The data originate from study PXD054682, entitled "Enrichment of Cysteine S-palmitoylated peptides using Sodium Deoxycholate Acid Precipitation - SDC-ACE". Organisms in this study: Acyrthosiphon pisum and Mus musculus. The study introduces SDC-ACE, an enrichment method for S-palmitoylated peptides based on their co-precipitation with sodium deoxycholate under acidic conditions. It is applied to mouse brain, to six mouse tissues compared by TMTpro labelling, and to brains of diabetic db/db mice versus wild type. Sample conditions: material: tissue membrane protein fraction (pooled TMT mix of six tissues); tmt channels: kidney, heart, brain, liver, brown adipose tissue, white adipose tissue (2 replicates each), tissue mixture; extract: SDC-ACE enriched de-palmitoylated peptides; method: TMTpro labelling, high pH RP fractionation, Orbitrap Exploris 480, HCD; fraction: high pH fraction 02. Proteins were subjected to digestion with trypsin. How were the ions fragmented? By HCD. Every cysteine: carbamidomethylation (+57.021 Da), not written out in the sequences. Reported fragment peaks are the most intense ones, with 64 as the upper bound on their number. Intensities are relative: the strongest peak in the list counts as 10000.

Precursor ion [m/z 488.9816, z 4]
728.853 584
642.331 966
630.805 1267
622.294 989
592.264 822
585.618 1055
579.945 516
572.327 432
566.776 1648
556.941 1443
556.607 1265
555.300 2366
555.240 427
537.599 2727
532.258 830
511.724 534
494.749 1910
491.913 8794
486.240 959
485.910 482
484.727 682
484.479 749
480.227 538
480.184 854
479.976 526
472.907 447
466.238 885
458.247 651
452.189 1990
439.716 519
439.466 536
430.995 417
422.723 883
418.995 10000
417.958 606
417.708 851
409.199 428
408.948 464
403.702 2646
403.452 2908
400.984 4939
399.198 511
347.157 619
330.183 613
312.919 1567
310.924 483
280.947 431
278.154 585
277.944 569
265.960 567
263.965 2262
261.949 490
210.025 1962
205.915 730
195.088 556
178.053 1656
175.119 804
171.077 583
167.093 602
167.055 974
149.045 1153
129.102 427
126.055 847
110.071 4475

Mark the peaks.
175.119 = y1 +R; 572.327 = y5; 330.183 = y6^2+ +S; 422.723 = y8^2+ +GQ; 466.238 = y9^2+ +S; 494.749 = y10^2+ +G; 566.776 = y12^2+ +GS; 630.805 = y13^2+ +Q; 472.907 = y14^3+ +R; 491.913 = y15^3+ +G; 537.599 = y16^3+ +H; 556.607 = y17^3+ +G; 417.708 = y17^4+; 585.618 = y18^3+ +S; 439.466 = y18^4+; 480.184 = b5; 347.157 = b7^2+ +GR; 511.724 = b11^2+; 555.240 = b12^2+ +S; 458.247 = y4-NH3; 555.300 = y5-NH3; 278.154 = y5-NH3^2+; 642.331 = y6-NH3; 486.240 = y10-NH3^2+; 622.294 = y13-NH3^2+; 728.853 = y15-NH3^2+; 171.077 = a2; 452.189 = a5; 484.479 = p-H2O^4+; 484.727 = p-NH3^4+; 167.093 = internal-GH-CO; 195.088 = internal-GH; 110.071 = H immonium; 417.958 = y17^4+ iso1; 439.716 = y18^4+ iso1; 556.941 = y17^3+ iso1

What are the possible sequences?
1) [Gln->pyro-Glu]-QSSGHGRQGSGSGQSPSRGR, probability 99%